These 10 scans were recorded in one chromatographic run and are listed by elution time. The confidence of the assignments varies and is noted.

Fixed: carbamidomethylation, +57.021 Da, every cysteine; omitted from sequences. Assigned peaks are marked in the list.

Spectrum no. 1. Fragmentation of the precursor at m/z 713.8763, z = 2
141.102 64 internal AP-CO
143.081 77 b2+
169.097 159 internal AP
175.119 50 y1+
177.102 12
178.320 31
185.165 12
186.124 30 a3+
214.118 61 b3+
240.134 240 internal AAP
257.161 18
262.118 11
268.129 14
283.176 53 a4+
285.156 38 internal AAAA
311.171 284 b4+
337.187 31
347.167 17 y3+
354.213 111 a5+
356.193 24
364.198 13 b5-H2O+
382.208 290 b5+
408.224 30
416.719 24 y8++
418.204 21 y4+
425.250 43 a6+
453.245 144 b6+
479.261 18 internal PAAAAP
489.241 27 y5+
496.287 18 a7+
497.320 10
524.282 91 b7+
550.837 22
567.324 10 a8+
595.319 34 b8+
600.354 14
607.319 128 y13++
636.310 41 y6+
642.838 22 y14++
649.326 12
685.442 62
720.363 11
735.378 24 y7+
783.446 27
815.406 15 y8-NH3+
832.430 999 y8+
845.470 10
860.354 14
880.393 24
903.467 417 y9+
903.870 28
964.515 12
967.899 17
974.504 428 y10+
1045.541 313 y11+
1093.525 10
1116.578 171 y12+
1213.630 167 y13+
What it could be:
1. AAAPAAAAPVFAAGDR - firm, 99%

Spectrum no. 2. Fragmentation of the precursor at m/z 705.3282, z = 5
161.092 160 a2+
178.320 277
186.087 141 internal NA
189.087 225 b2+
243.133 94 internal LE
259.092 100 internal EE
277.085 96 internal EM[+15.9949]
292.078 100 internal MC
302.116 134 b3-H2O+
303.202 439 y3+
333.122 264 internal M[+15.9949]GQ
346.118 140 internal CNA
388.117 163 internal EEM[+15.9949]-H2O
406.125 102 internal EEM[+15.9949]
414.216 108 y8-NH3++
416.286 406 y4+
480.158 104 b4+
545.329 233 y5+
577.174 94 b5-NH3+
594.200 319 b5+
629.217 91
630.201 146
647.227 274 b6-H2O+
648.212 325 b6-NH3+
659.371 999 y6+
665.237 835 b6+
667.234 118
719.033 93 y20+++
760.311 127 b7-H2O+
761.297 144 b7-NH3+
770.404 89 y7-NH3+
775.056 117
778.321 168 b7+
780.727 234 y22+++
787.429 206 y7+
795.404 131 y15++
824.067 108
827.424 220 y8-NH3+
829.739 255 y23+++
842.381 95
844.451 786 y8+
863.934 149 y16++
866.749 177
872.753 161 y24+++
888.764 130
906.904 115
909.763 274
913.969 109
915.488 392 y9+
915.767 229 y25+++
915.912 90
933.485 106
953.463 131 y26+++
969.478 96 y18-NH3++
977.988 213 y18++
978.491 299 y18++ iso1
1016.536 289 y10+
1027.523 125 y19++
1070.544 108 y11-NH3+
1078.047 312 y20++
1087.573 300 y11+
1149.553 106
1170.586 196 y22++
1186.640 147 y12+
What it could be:
1. TSMCNALEEM[+15.9949]GQTVEVHHHEVATAGQNEIGVK - firm, 99%

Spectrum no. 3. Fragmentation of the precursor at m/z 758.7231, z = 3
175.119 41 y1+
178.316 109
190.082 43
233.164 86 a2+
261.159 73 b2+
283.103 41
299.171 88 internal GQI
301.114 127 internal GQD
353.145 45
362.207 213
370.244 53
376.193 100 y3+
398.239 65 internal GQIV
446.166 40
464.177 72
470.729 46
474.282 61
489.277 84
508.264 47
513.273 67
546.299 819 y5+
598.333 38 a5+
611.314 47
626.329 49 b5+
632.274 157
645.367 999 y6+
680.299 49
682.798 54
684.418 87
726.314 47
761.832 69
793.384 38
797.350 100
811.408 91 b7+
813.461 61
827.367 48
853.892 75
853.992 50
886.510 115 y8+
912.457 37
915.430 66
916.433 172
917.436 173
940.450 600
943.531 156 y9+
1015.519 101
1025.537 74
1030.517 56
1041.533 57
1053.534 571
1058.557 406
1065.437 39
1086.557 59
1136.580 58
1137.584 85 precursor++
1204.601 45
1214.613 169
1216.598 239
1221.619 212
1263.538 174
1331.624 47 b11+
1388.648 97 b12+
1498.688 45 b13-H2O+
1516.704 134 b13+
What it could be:
1. LFVEHGQDIYEGQIVGLNSR - fair, 70%
2. LFVEHGQEIYNGQIVGLNSR selected as M+1 - speculative, 25%
Different peptides fit this precursor.
Probable co-eluting peptide: LRGFPIESDAQILAASTPTGHCESAGYGK (4+), giving 474.28: b4+ | 684.42: b6+ | 813.46: b7+ | 1015.52: b9+ | 1065.44: y10+ | 1086.56: b10+ | 1214.61: b11+ | 1263.54: y12+

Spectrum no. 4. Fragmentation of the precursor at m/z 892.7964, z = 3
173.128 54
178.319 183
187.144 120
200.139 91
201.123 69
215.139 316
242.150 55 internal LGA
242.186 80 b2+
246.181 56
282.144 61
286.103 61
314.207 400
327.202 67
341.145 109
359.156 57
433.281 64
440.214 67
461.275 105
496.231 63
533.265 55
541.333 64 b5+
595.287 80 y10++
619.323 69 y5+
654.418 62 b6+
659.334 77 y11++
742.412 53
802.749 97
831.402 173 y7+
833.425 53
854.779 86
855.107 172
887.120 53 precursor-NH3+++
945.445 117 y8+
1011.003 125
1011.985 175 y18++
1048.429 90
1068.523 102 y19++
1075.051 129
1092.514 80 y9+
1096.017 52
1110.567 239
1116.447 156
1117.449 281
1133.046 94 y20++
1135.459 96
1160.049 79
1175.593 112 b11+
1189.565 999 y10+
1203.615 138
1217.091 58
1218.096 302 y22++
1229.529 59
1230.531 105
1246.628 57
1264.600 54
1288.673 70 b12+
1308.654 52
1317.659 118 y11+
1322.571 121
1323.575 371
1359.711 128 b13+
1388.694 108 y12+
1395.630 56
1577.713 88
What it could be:
1. IKGLELGADDYLAKPFNPDELMAR - firm, 99%

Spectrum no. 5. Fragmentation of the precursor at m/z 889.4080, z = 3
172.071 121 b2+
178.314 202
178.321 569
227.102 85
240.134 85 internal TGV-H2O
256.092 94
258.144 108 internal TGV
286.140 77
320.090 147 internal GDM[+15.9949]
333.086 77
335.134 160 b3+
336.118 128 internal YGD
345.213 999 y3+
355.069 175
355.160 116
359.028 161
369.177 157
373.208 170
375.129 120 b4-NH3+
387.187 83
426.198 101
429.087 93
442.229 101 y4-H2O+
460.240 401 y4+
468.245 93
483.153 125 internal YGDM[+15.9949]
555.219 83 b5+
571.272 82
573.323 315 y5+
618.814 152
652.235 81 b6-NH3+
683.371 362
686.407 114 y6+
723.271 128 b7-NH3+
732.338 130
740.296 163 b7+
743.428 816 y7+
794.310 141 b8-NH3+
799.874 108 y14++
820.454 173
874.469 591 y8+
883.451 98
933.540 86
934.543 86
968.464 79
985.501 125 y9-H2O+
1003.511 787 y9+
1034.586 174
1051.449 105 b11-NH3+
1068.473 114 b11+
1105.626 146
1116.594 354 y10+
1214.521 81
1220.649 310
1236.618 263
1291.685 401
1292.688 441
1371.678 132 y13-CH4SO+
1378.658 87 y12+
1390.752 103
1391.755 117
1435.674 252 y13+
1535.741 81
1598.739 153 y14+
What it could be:
1. GNYGYNAATGVYGDM[+15.9949]IEMGILDPTK - firm, 99%

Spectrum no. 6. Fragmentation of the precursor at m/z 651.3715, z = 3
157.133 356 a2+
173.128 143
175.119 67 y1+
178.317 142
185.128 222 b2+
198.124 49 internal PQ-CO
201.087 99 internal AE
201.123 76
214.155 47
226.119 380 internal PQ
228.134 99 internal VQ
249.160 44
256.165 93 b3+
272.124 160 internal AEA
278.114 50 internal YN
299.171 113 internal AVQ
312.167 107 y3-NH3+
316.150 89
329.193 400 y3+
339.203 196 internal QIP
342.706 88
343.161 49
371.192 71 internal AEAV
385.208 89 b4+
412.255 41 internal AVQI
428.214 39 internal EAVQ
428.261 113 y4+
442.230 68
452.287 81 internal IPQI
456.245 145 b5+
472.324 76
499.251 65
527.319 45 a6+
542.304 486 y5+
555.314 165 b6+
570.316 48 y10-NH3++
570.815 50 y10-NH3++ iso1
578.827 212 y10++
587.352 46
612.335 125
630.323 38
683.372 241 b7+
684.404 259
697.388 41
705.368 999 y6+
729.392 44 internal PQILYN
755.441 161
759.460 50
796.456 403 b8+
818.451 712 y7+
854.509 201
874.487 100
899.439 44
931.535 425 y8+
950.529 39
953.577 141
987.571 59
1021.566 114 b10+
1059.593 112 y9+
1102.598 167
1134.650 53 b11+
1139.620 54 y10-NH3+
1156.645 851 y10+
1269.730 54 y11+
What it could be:
1. AIAEAVQIPQILYNVPGR - firm, 99%

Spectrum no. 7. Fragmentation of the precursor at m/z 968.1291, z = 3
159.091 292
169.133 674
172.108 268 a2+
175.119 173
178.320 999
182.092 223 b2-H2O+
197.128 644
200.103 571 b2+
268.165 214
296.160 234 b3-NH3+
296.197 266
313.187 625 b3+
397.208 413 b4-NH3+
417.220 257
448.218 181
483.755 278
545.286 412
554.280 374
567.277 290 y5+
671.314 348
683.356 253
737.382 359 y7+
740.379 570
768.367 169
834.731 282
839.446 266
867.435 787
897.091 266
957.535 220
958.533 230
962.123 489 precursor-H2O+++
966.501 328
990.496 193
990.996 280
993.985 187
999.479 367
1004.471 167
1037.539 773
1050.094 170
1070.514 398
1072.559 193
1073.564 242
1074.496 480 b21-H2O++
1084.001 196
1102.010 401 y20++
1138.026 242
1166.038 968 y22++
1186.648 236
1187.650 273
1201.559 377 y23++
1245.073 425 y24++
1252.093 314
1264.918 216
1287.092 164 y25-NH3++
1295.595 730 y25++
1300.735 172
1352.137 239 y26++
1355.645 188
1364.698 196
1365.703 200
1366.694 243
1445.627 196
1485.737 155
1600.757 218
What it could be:
1. QAITSAGAGCMAALDAERYLDGLKDASF - good, 90%

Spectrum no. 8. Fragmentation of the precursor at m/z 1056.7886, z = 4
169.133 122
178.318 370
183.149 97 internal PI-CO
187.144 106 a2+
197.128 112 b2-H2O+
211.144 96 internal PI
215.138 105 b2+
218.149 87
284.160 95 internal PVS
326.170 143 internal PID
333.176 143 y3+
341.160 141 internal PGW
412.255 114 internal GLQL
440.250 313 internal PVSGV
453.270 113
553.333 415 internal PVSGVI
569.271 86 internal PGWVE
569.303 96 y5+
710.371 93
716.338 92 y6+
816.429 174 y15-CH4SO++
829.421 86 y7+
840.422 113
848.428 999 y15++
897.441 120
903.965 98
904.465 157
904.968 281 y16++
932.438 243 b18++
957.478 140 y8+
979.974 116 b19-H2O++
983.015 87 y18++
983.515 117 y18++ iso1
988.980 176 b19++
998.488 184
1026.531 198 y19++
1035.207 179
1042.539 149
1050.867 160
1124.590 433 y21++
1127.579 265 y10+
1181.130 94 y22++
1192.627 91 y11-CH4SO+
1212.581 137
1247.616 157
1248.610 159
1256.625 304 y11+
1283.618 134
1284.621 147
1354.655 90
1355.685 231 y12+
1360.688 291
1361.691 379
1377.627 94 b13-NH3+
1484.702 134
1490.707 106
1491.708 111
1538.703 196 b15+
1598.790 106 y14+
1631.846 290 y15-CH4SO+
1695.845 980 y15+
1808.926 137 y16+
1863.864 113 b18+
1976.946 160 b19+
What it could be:
1. LTNGTTFDSSVDRGSPIDLPVSGVIPGWVEGLQLM[+15.9949]HVGEK - good, 90%

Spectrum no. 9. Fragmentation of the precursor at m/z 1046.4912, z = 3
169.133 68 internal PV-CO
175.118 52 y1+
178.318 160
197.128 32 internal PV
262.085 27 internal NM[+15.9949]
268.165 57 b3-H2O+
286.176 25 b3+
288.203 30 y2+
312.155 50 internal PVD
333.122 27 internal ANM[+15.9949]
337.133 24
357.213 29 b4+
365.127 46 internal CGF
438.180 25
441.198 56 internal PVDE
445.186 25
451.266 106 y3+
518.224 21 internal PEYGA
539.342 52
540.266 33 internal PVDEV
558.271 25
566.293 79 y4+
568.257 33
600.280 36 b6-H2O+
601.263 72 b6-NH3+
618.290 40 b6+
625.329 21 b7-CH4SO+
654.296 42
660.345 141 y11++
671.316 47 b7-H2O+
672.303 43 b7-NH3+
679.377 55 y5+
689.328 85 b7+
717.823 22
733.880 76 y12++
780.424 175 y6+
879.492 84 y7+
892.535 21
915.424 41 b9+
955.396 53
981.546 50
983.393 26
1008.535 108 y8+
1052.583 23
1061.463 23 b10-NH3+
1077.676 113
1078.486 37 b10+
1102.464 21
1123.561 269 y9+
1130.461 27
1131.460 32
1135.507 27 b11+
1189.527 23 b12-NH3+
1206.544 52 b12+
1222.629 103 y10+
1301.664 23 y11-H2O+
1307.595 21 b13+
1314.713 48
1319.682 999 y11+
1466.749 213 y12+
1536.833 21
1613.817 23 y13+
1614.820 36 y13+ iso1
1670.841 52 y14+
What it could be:
1. ATIANM[+15.9949]APEYGATCGFFPVDEVTLDYLR - firm, 98%

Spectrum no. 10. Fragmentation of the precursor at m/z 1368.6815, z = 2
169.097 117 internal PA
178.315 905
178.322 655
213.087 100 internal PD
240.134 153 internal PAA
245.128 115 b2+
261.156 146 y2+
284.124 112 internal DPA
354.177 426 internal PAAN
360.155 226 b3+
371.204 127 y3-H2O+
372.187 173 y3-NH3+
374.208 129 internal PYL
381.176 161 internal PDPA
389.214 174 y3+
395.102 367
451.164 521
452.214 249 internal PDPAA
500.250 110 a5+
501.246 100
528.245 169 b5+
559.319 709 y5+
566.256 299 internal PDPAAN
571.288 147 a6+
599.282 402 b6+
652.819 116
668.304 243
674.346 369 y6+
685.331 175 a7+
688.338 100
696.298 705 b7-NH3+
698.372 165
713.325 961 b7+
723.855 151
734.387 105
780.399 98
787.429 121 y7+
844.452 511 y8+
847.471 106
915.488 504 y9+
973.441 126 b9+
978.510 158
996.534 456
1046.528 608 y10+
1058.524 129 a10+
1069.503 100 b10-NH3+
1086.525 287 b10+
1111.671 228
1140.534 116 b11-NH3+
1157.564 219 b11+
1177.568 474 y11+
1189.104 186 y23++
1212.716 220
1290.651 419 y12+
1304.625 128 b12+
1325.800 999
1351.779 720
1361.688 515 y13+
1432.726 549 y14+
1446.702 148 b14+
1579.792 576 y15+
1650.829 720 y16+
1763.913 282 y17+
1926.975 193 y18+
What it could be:
1. FPDPAANPYLAFAALMMAGLDGIQNK - firm, 98%

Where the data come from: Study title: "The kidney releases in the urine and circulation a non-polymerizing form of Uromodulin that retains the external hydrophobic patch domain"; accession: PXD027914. The sample: organism: Homo sapiens; method: Orbitrap Fusion Lumos, trypsin digest, EThcD. Digestion: trypsin. MS2 fragmentation method: HCD.